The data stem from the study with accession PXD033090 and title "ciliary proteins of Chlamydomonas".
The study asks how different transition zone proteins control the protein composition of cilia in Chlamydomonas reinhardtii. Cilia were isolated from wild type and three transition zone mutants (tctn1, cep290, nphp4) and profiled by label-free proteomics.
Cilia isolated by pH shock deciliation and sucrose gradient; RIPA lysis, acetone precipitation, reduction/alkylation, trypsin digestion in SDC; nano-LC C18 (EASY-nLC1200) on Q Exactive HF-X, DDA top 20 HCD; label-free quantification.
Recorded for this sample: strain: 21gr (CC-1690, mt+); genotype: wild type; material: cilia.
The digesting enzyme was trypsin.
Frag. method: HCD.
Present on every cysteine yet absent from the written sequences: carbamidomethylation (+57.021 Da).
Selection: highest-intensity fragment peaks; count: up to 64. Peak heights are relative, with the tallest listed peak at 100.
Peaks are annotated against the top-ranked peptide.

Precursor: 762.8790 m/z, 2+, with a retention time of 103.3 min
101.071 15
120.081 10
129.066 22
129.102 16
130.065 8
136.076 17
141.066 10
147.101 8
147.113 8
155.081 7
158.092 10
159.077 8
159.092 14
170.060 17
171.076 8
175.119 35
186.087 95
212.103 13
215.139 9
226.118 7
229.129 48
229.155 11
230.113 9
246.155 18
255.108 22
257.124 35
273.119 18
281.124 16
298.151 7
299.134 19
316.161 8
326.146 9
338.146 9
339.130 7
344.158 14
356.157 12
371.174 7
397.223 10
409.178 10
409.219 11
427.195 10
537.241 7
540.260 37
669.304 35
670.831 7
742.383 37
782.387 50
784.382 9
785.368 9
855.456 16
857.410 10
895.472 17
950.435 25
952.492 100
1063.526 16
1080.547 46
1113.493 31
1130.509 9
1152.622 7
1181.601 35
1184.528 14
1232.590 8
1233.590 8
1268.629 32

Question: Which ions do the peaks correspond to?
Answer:
y1: 175.119
y2: 246.155
y3: 409.219
y4: 540.260
y5: 669.304
y6: 782.387
y7: 895.472
y8: 952.492
y9: 1080.547
y10: 1181.601
y11: 1268.629
b2: 129.066
b3: 186.087
b4: 257.124
b5: 344.158
y2-NH3: 229.129
y9-NH3: 1063.526
b5-H2O: 326.146
b6-H2O: 427.195
a2: 101.071
a3: 158.092
a5: 316.161
internal AS-H2O: 141.066
internal AS: 159.077
internal TQ-H2O: 212.103
internal TQ: 230.113
internal GGAS: 273.119
internal LEMY: 537.241
imm Y: 136.076

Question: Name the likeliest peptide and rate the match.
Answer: AGGASTQGLLEMYAR - 0.99

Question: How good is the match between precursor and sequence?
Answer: The calculated value is m/z 762.8774, and the resulting error is +2.1 ppm.